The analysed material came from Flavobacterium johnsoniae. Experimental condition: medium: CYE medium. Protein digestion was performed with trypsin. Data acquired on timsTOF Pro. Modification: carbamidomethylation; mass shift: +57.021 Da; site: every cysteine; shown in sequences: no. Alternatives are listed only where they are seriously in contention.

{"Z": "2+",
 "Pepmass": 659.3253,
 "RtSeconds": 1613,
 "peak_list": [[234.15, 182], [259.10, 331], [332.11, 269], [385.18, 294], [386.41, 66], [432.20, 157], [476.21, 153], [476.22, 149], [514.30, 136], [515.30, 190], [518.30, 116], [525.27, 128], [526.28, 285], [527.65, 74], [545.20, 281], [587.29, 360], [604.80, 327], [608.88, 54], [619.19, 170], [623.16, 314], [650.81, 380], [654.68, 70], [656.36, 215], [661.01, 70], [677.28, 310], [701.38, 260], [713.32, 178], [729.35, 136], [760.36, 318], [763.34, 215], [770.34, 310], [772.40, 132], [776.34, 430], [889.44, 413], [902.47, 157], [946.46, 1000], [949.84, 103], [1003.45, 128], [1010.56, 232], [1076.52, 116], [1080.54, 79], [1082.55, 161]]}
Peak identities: y9 at 946.46 | y7 at 776.34 | y8 at 889.44 | precursor-NH3^2 at 650.81 | y11^2 at 587.29 | y6 at 677.28 | y4 at 476.21 | b6-NH3 at 525.27
Top hit: GSNIGIVSNEDGR
Estimated probability: 99%
Mods: none; Elemental formula: C52H88N18O22; Monoisotopic mass: 1316.6321 Da; Share of listed intensity explained: 34%; Cleavages seen: 6 of 12; Organism: Flavobacterium johnsoniae; Residues the ladder does not order: G1-S2, N3-I4, S8-N9, E10-R13